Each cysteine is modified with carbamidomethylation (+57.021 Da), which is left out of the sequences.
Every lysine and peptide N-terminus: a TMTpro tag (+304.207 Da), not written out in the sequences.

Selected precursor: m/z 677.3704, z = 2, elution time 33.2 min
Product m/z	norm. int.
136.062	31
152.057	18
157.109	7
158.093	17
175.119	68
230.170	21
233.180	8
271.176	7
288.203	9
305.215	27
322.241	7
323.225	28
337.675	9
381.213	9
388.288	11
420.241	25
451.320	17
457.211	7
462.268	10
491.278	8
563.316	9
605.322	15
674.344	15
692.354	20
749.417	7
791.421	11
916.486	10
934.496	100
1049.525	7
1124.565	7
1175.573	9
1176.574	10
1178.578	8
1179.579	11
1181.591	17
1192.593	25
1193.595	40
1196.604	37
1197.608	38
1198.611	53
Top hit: DANSVTSSLR (0.99)
Modifications: only the fixed ones; Monoisotopic mass: 1352.7220 Da; Backbone bonds with an ion: 8 of 9; Protein's organism: Mus musculus; Observed mass: 1352.726 Da; Order not shown by the fragments: none
Peak assignments:
m/z 157.11: y1-H2O
m/z 158.09: y1-NH3
m/z 175.12: y1
m/z 271.18: y2-NH3
m/z 288.20: y2
m/z 305.22: intact tag
m/z 420.24: b1
m/z 462.27: y4
m/z 491.28: b2
m/z 563.32: y5
m/z 605.32: b3
m/z 674.34: b4-H2O
m/z 692.35: b4
m/z 749.42: y7
m/z 791.42: b5
m/z 916.49: y9-H2O
m/z 934.50: y9

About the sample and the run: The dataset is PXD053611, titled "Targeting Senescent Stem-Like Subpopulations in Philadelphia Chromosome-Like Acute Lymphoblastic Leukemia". Sample organism: Mus musculus. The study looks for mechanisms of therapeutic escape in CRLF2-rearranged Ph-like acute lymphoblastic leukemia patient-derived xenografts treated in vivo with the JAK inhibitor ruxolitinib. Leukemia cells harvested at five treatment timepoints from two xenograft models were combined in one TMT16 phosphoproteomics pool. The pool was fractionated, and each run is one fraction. The sample: run type: fraction series; material: leukemia cells from xenograft; health: CRLF2-rearranged Ph-like B-cell acute lymphoblastic leukemia; treatment: ruxolitinib in vivo; extract: TiO2 phosphopeptide enrichment; mixed channels: ruxolitinib 0, 3, 7, 28, 56 days in two xenograft models; fraction: 16. Protease for the digest: trypsin. Recorded with HCD fragmentation (instrument: Q Exactive HF).